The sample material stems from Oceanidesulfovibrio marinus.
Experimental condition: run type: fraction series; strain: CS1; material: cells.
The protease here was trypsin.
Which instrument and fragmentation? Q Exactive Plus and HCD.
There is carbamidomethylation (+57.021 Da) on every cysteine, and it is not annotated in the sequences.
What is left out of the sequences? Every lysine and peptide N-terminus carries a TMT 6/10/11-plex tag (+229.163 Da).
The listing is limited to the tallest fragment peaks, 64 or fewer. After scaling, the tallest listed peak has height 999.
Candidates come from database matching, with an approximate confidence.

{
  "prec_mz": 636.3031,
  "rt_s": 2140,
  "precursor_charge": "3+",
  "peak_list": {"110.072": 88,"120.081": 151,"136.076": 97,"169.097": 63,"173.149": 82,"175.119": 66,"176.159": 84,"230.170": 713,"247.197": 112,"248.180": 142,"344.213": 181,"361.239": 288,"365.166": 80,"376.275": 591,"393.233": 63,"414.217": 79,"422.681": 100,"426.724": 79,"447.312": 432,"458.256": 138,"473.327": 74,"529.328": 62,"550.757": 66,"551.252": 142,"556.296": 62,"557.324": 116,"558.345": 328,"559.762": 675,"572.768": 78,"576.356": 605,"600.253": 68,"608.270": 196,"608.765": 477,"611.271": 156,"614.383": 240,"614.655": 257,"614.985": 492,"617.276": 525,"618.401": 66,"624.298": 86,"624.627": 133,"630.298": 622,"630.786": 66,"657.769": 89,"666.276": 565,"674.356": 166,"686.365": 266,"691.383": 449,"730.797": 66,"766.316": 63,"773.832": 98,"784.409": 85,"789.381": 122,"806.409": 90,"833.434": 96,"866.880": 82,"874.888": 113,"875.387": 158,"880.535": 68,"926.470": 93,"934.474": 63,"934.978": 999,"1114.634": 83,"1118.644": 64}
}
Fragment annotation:
ion	m/z
y1 +K	376.28
y2 +A	447.31
y3 +E	576.36
y4 +D	691.38
y5(2+) +D(+37.95)	422.68
y8(2+) +FMV	611.27
b1 +N	344.21
b2 +N	458.26
b3 +V	557.32
b4 +E	686.37
b5 +F	833.43
y3-H2O	558.35
y4-NH3	674.36
y11-NH3(2+)	773.83
a3	529.33
p-H2O(3+)	630.30
imm. F	120.08
intact tag	230.17
Putative peptide: NNVEFMVDDEAK and a calcium ion in place of two protons (+37.947 Da), position not fixed by the fragments
Match probability: 0.90
Lower-ranked matches: none in contention
Protein's organism: Oceanidesulfovibrio marinus